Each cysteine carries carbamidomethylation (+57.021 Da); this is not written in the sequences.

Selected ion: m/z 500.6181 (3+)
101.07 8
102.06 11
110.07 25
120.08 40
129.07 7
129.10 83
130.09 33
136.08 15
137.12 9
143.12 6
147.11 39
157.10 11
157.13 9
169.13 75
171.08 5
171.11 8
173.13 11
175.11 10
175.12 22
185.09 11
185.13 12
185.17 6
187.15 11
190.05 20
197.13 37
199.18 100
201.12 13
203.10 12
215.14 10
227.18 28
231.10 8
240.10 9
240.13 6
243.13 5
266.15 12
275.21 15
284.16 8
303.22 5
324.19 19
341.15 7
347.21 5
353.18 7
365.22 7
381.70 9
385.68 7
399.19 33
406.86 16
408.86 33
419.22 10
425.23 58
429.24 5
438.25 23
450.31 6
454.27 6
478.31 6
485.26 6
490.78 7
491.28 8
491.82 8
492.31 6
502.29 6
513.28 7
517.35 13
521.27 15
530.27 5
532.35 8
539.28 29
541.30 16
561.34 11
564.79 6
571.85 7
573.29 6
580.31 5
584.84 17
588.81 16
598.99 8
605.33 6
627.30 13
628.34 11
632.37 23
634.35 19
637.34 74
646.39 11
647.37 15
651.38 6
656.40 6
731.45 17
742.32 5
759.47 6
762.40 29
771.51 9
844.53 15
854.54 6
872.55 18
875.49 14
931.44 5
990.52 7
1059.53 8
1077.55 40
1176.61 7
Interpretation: LIPVSDIN[+0.9840]DKEKK
Estimated probability: 99%
Modified residues: deamidation on N8
Chemical formula: C66H114N16O23
Explained intensity: 47%
Source protein: Amidophosphoribosyltransferase (PPAT, Q06203)
Location: 211-223
Taxon: Homo sapiens
Observed mass: 1498.832 Da
Order taken from the database: K10-E11
What each peak is: imm. E = 102.06; y1-H2O = 129.10; y1-NH3 = 130.09; y1 = 147.11; a2 = 199.18; b2 = 227.18; internal PVS-H2O = 266.15; y2 = 275.21; internal PVS = 284.16; y5^2 = 324.19; y6^2 = 381.70; internal PVSD = 399.19; y11^3 = 425.23; y7-H2O^2 = 429.24; y7^2 = 438.25; y9-H2O^2 = 530.27; y4 = 532.35; y9^2 = 539.28; y10^2 = 588.81; internal PVSDIN[+0.9840] = 627.30; y11-H2O^2 = 628.34; y11^2 = 637.34; y5 = 647.37; y6 = 762.40; y7 = 875.49; y8 = 990.52; y9-H2O = 1059.53; y9 = 1077.55; y10 = 1176.61

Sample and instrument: In terms of species, the sample is from Homo sapiens. Triple SILAC (Lys0/Arg0, Lys4/Arg6, Lys8/Arg10) labelling; phosphopeptides enriched by SCX fractionation with TiO2 or by phosphotyrosine immunoprecipitation; proteome fractionated into 10 fractions; TrkA interactome pull-down; LC-MS/MS on Q Exactive. Sample details: strain: SH-SY5Y; material: cells; genotype: tetracycline-inducible TrkA expression, induced; treatment: NGF, unstimulated control (SILAC mix); method: Q Exactive, triple SILAC labelling; extract: TrkA interactome pull-down; silac time points: 0, 5, 10 min. Digestion was done with trypsin. MS2 fragmentation method: HCD.